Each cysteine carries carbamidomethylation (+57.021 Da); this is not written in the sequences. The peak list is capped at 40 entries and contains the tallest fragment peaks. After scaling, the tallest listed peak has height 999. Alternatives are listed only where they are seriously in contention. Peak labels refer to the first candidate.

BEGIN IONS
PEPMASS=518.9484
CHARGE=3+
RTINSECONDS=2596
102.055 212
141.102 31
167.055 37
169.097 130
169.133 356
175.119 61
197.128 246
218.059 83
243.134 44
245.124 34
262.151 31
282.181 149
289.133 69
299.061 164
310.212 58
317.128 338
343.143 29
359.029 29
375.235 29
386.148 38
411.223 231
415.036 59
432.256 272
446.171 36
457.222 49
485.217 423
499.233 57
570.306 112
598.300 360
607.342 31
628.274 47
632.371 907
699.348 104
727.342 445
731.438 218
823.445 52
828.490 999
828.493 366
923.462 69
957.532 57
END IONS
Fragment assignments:
141.10 PA-28 internal
169.10 PA internal
169.13 VP-28 internal
175.12 y(1)
197.13 VP internal
218.06 b(2)
243.13 IQ(+0.98) internal
245.12 y(2)-17
262.15 y(2)
282.18 PAI internal
289.13 a(3)
310.21 PVL internal
317.13 b(3)
375.24 y(3)
411.22 PAIQ(+0.98) internal
432.26 y(4)
457.22 a(5)
485.22 b(5)
570.31 a(6)
598.30 b(6)
607.34 PAIQ(+0.98)PV internal
632.37 y(6)
699.35 a(7)
727.34 b(7)
731.44 y(7)
828.49 y(8)
923.46 b(9)
957.53 y(9)
Match: CGVPAIQ(+0.98)PVLSGLSR (prob. 0.99)
Modifications: deamidation on Q7 | Calculated monoisotopic mass: 1553.8236 Da | Mass error: -0.1 ppm | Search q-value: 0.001

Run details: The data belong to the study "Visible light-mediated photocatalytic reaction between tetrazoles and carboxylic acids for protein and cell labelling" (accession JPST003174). Protease used: trypsin. Fragmentation was carried out by HCD.